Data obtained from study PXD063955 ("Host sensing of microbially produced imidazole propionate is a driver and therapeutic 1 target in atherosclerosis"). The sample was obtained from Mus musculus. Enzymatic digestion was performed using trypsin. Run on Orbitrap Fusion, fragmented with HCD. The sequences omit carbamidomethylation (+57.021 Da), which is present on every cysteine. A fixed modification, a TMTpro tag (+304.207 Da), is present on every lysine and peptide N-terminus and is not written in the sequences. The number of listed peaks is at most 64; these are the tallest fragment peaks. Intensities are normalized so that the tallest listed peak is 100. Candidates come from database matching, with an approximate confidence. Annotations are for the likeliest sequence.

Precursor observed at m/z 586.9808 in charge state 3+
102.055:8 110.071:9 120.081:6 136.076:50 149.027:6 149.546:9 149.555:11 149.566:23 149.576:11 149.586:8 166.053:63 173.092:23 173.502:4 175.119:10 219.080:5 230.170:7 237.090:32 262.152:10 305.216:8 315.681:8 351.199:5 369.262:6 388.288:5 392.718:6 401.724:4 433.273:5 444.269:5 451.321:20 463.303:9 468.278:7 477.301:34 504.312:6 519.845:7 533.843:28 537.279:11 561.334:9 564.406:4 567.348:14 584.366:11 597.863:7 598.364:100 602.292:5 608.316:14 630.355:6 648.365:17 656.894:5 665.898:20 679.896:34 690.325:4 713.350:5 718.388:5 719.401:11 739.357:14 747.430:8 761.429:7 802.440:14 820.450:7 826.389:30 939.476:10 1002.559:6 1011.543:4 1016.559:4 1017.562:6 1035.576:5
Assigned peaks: 175.119 = y1, 537.279 = y5, 608.316 = y6, 739.357 = y7, 826.389 = y8, 939.476 = y9, 433.273 = b2, 504.312 = b3, 561.334 = b4, 648.365 = b5, 719.401 = b6, 820.450 = b7, 630.355 = b5-H2O, 802.440 = b7-H2O, 1002.559 = b9-H2O, 136.076 = imm(Y), 305.216 = tag ion
Shortlist:
1) AGAGSATLSMAYAGAR 90%
Modified residues: only the fixed ones
Elemental formula: C68[13C]7H124N20[15N]2O24S
Calculated monoisotopic mass: 1757.9055 Da
Cleavages seen: 11 of 15
Protein match: Malate dehydrogenase, mitochondrial (Mdh2, P08249)
Taxon: Mus musculus
Precursor neutral mass: 1757.921 Da